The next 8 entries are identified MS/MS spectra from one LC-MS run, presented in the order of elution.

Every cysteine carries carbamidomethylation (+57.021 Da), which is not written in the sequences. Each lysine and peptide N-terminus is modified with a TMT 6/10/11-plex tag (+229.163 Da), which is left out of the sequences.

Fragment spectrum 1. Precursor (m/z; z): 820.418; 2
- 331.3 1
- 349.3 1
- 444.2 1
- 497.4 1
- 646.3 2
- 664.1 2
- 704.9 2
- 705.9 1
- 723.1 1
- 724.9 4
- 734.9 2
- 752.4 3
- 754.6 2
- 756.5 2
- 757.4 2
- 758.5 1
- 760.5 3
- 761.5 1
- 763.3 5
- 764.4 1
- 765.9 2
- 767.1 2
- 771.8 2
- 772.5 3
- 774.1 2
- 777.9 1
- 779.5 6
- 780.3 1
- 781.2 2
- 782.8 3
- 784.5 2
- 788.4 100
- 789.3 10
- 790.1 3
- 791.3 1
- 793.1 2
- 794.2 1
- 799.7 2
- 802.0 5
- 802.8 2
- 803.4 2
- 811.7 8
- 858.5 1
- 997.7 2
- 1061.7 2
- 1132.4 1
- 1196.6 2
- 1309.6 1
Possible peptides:
* TIAQTNM(ox)NATSSR	fairly confident, 90%
Calculated monoisotopic mass: 1638.8198 Da
Explained intensity: 1%
Bond coverage: 1 of 12
Taxon: Paratrimastix pyriformis
Order not shown by the fragments: T1-I2, A3-R13
Assignments: 1196.6 is y11

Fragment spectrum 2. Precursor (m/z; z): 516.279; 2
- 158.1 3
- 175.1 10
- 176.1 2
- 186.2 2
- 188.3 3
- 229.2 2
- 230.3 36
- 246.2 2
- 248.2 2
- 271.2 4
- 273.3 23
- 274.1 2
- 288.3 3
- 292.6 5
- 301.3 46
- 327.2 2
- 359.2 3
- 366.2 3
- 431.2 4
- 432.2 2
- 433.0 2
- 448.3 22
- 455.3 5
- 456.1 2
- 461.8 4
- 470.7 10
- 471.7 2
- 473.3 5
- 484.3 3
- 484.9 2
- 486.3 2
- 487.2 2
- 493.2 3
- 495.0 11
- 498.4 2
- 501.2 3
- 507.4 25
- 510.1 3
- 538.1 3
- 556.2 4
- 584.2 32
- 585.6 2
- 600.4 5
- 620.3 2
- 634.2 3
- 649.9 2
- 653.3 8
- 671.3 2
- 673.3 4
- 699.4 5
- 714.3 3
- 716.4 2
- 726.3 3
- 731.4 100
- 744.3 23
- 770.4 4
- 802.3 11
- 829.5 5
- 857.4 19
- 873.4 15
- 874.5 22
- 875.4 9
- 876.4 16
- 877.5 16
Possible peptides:
* APGECLR	confident, 99%
Calculated monoisotopic mass: 1030.5433 Da
Explained intensity: 58%
Bond coverage: 6 of 6
Taxon: Paratrimastix pyriformis
Order not shown by the fragments: none
Assignments: 175.1 is y1, 288.3 is y2, 448.3 is y3, 634.2 is y5, 731.4 is y6, 366.2 is y6^2+, 301.3 is b1, 455.3 is b3, 584.2 is b4, 744.3 is b5, 857.4 is b6, 158.1 is y1-NH3, 271.2 is y2-NH3, 431.2 is y3-NH3, 714.3 is y6-NH3, 726.3 is b5-H2O, 273.3 is a1, 829.5 is a6, 507.4 is prec-H2O^2+, 432.2 is y3-NH3 13C, 456.1 is b3 13C

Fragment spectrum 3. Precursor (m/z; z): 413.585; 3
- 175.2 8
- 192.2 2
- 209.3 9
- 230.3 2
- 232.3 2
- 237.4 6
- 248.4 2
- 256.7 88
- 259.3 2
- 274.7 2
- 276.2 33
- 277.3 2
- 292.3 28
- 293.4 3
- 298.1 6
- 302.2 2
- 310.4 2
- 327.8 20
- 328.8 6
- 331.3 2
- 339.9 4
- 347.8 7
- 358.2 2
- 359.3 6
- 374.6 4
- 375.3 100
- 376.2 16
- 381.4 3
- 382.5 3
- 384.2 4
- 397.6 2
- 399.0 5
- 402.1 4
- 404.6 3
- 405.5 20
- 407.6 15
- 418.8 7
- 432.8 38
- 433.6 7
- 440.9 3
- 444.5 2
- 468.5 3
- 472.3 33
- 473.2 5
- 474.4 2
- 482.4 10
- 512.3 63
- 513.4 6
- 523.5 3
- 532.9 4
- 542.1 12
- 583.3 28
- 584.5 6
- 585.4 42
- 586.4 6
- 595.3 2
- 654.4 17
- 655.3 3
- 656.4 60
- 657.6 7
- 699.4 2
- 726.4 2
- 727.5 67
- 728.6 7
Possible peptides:
* ELLAAHVTR	confident, 99%
Calculated monoisotopic mass: 1237.7346 Da
Explained intensity: 81%
Bond coverage: 8 of 8
Taxon: Paratrimastix pyriformis
Order not shown by the fragments: none
Assignments: 175.2 is y1, 276.2 is y2, 375.3 is y3, 512.3 is y4, 256.7 is y4^2+, 583.3 is y5, 292.3 is y5^2+, 654.4 is y6, 327.8 is y6^2+, 384.2 is y7^2+, 440.9 is y8^2+, 359.3 is b1, 472.3 is b2, 585.4 is b3, 656.4 is b4, 727.5 is b5, 432.8 is b6^2+, 482.4 is b7^2+, 532.9 is b8^2+, 407.6 is prec-H2O^3+, 376.2 is y3 13C, 473.2 is b2 13C, 513.4 is y4 13C, 586.4 is b3 13C, 655.3 is y6 13C, 728.6 is b5 13C

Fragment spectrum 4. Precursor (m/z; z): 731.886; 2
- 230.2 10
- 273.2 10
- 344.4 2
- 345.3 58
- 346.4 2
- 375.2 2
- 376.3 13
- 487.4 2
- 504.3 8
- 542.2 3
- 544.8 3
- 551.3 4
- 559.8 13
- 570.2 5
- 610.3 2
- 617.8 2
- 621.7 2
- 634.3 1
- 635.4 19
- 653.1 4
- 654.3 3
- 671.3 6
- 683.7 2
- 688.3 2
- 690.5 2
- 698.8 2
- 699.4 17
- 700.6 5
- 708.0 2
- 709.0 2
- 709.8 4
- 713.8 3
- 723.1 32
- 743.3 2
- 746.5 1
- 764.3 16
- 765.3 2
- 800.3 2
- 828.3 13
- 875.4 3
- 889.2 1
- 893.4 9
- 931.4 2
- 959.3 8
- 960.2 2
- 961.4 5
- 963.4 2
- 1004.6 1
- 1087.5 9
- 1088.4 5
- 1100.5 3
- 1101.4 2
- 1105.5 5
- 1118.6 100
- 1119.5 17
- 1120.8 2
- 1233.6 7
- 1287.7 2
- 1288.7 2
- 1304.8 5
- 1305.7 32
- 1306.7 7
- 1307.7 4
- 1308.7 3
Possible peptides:
* DPQEEMQK	confident, 99%
Calculated monoisotopic mass: 1461.7539 Da
Explained intensity: 71%
Bond coverage: 6 of 7
Taxon: Paratrimastix pyriformis
Order not shown by the fragments: P2-Q3
Assignments: 376.3 is y1, 504.3 is y2, 635.4 is y3, 764.3 is y4, 893.4 is y5, 1118.6 is y7, 559.8 is y7^2+, 345.3 is b1, 570.2 is b3, 699.4 is b4, 828.3 is b5, 959.3 is b6, 1087.5 is b7, 875.4 is y5-H2O, 1100.5 is y7-H2O, 542.2 is a3, 671.3 is a4, 800.3 is a5, 931.4 is a6, 723.1 is prec-H2O^2+, 700.6 is b4 13C, 765.3 is y4 13C, 960.2 is b6 13C, 1088.4 is b7 13C, 1119.5 is y7 13C

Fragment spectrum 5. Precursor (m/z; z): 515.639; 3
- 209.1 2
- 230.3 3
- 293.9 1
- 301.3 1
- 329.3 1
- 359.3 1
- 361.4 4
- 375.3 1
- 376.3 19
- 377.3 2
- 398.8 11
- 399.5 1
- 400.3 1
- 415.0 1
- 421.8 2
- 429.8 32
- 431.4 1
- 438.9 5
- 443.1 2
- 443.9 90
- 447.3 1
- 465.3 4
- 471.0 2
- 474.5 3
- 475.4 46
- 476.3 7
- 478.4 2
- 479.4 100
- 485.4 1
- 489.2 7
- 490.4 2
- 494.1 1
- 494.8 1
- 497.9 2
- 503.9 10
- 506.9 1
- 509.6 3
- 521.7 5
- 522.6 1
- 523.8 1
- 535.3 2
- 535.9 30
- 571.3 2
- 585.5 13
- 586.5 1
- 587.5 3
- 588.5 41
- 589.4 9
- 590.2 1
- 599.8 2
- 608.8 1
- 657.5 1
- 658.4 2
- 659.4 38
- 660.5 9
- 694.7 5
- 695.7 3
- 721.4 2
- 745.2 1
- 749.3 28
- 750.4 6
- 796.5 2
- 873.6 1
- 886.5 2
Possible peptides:
* VCPYHAIVK	confident, 99%
Calculated monoisotopic mass: 1543.8951 Da
Explained intensity: 78%
Bond coverage: 6 of 8
Order not shown by the fragments: V1-C2, P3-Y4
Assignments: 376.3 is y1, 475.4 is y2, 588.5 is y3, 659.4 is y4, 796.5 is y5, 398.8 is y5^2+, 489.2 is b2, 749.3 is b4, 443.9 is b5^2+, 479.4 is b6^2+, 535.9 is b7^2+, 585.5 is b8^2+, 571.3 is y3-NH3, 377.3 is y1 13C, 476.3 is y2 13C, 490.4 is b2 13C, 589.4 is y3 13C, 660.5 is y4 13C, 750.4 is b4 13C

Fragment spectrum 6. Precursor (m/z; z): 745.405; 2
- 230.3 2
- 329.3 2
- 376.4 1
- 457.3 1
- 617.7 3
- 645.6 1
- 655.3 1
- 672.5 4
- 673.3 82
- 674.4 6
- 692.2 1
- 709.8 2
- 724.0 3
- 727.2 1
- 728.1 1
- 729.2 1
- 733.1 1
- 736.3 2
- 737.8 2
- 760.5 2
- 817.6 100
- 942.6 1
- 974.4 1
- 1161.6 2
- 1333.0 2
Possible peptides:
* VGATDPGFPFPR	fairly confident, 90%
Calculated monoisotopic mass: 1488.7928 Da
Explained intensity: 85%
Bond coverage: 2 of 11
Taxon: Paratrimastix pyriformis
Order not shown by the fragments: G2-D5, P6-R12
Assignments: 817.6 is y7, 1161.6 is y11, 329.3 is b1, 673.3 is b5, 674.4 is b5 13C

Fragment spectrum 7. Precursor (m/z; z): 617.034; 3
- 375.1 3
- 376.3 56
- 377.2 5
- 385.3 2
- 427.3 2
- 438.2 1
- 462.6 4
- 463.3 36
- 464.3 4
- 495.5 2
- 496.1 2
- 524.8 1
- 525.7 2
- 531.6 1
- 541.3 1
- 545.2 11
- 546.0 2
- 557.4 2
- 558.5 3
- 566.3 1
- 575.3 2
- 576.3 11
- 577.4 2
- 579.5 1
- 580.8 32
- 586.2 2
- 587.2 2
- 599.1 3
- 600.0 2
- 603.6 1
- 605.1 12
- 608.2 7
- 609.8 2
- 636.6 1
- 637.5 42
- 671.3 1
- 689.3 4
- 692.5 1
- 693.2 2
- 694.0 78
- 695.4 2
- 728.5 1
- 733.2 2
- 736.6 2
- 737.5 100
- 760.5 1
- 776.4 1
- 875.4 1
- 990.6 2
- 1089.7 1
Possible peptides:
* FEQAAVDVALLSK	confident, 99%
Calculated monoisotopic mass: 1848.0762 Da
Explained intensity: 59%
Bond coverage: 5 of 12
Taxon: Paratrimastix pyriformis
Order not shown by the fragments: F1-V8
Assignments: 376.3 is y1, 463.3 is y2, 576.3 is y3, 545.2 is b8^2+, 580.8 is b9^2+, 637.5 is b10^2+, 694.0 is b11^2+, 558.5 is y3-H2O, 464.3 is y2 13C, 577.4 is y3 13C

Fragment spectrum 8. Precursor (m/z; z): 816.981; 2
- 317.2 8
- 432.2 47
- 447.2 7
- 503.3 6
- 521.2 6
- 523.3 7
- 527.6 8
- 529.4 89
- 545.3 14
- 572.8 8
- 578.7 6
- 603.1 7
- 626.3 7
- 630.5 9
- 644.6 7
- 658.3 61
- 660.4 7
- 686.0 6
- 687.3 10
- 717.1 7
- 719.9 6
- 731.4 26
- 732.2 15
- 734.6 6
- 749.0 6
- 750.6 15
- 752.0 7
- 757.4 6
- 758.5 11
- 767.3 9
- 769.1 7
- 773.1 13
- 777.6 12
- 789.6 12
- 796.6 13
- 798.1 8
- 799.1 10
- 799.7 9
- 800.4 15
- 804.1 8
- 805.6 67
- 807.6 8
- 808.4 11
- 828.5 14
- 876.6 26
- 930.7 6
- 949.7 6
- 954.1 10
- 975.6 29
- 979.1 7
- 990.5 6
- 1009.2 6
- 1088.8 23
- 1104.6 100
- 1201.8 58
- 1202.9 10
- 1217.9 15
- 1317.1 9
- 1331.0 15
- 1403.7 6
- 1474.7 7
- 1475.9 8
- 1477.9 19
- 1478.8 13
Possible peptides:
* SDLLFALDLIQR	confident, 99%
Calculated monoisotopic mass: 1631.9449 Da
Explained intensity: 56%
Bond coverage: 8 of 11
Taxon: Paratrimastix pyriformis
Order not shown by the fragments: L9-R12
Assignments: 529.4 is y4, 644.6 is y5, 757.4 is y6, 828.5 is y7, 975.6 is y8, 1088.8 is y9, 1201.8 is y10, 317.2 is b1, 432.2 is b2, 545.3 is b3, 658.3 is b4, 805.6 is b5, 876.6 is b6, 1104.6 is b8, 626.3 is y5-H2O, 630.5 is a4, 1202.9 is y10 13C

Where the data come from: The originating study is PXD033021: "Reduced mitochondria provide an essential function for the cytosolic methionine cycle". Species: Paratrimastix pyriformis. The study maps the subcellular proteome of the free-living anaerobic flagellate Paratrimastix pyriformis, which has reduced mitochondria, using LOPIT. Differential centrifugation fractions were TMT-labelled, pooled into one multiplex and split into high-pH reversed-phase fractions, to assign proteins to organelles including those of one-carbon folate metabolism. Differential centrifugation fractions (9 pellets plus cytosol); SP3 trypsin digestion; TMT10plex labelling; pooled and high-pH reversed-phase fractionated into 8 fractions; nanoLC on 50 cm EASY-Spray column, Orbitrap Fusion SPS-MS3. Experimental condition: material: cells; tmt channels: differential centrifugation subcellular fractions (LOPIT). Digestion: trypsin. The spectra come from Orbitrap Fusion, and fragmentation was by CID. The fragment scans are low resolution (about ±0.5 m/z).